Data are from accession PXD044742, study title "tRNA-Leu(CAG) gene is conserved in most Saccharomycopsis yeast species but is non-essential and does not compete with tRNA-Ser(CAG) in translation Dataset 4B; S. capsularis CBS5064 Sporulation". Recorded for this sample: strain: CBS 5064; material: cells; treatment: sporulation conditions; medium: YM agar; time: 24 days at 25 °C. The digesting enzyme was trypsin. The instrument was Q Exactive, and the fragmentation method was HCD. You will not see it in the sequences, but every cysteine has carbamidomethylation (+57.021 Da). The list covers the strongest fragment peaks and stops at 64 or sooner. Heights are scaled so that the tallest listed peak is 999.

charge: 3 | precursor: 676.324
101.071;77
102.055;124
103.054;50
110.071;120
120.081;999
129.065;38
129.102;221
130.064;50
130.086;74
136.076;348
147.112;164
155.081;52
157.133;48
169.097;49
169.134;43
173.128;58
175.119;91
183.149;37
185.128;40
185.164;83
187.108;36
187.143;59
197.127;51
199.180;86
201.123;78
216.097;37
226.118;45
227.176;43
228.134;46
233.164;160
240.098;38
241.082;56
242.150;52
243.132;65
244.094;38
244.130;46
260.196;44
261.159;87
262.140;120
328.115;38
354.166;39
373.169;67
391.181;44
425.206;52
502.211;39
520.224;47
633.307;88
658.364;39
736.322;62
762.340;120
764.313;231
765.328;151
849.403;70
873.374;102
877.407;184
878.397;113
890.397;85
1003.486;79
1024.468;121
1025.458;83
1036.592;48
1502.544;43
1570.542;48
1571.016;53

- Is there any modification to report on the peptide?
  Nope.

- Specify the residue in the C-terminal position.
  K = lysine.

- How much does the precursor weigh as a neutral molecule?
  The calculation (m/z − 1.00728) × 3 returns 2025.950 Da.

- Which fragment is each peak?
  147.112 is y(1), 262.140 is y(2), 391.181 is y(3), 520.224 is y(4), 633.307 is y(5), 762.340 is y(6), 890.397 is y(7), 1003.486 is y(8), 764.313 is b(6), 877.407 is b(7), 1024.468 is b(8), 129.102 is y(1)-H2O, 130.086 is y(1)-NH3, 244.130 is y(2)-H2O, 373.169 is y(3)-H2O, 502.211 is y(4)-H2O, 873.374 is y(7)-NH3, 736.322 is a(6), 849.403 is a(7), 233.164 is internal IF-CO, 242.150 is internal LQ, 243.132 is internal EI, 261.159 is internal IF, 101.071 is immonium Q, 102.055 is immonium E, 120.081 is immonium F, 136.076 is immonium Y

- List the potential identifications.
  AERDYEIFLQELEEDK
Conf.: 99%

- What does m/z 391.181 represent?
  Peak at m/z 391.181, assigned y(3): the last 3 residues (EDK), charge 1+.

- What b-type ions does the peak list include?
  b6, b7 and b8.

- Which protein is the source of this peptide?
  60S ribosomal export protein NMD3 (DASC09_005220, A0AAV5QF09, Saccharomycopsis crataegensis), residues 450 to 465.